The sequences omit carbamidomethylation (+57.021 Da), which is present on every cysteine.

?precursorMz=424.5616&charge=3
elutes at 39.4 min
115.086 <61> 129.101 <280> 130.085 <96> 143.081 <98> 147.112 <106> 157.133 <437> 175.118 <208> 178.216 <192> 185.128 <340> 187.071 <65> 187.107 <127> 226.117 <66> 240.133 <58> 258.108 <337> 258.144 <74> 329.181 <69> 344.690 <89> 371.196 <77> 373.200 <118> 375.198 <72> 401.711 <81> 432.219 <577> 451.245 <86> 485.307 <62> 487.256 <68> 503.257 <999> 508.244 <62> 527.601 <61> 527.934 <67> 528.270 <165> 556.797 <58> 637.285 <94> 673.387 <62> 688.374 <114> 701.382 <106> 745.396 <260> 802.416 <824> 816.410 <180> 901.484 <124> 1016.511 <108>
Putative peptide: LAADVGK(gg)AGAER
Reliability: high, 99%
Formula: C52H90N18O19
Calculated mass: 1270.6630 Da
Explained intensity: 68%
Backbone bonds with an ion: 9 of 11
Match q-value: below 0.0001
Protein match: ADP/ATP translocase 2 (SLC25A5, P05141)
Protein positions: 141-152
Organism: Homo sapiens
Measured neutral mass: 1270.663 Da
Annotated peaks:
115.09,internal AA-CO
143.08,internal AA
157.13,a2
175.12,y1
185.13,b2
187.07,internal AD
258.11,internal AAD
371.20,b4
373.20,y6^2
375.20,y3
401.71,y7^2
432.22,y4
451.25,y8^2
503.26,y5
745.40,y6
802.42,y7
901.48,y8
1016.51,y9

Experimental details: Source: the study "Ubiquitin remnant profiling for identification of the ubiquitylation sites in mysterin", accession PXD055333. This sample is of Homo sapiens origin. The sample: strain: HEK293T; material: cells; genotype: mysterin RZ finger mutant (H4509A) overexpression; extract: K-ε-GG ubiquitin remnant peptide enrichment. Protein digestion was performed with trypsin. Recorded with HCD fragmentation (instrument: Orbitrap Fusion Lumos).